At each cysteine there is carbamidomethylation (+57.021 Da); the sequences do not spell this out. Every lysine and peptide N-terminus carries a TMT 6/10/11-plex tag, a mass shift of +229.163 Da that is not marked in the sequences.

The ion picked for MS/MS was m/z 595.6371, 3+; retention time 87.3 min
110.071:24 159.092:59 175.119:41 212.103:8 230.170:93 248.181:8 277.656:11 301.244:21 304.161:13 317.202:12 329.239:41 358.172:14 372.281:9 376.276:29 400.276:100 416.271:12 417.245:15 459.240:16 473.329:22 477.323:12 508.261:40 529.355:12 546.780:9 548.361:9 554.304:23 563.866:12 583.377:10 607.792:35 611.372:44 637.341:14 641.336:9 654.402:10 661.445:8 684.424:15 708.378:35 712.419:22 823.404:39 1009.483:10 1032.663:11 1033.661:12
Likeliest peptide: VAPNTWDAM(+15.99)HLER
Conf.: secure, 99%
Chemical formula: C75[13C]4H122N21[15N]O23S
Calculated mass: 1783.8878 Da
Precursor error: +0.9 ppm
Explained intensity: 69%
Measured neutral mass: 1783.889 Da
Order taken from the database: P3-N4, W6-M9
Peak annotations:
| m/z | ion |
|---|---|
| 175.12 | y1 |
| 304.16 | y2 |
| 417.25 | y3 |
| 554.30 | y4 |
| 277.66 | y4²⁺ |
| 329.24 | b1 |
| 400.28 | b2 |
| 611.37 | b4 |
| 712.42 | b5 |
| 637.34 | y5-CH4SO |
| 708.38 | y6-CH4SO |
| 823.40 | y7-CH4SO |
| 1009.48 | y8-CH4SO |
| 301.24 | a1 |
| 372.28 | a2 |
| 583.38 | a4 |
| 684.42 | a5 |
| 212.10 | int(PN) |
| 110.07 | immonium H |
| 159.09 | immonium W |
| 230.17 | intact tag |

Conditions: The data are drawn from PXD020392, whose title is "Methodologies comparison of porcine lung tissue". Source species: Sus scrofa domesticus. Conditions of this sample: material: lung tissue; tmt mix: control and hydrogen sulfide inhalation lung samples; fraction: fraction 4. Enzymatic digestion was performed using trypsin. Data were collected with HCD fragmentation on Orbitrap Fusion Lumos.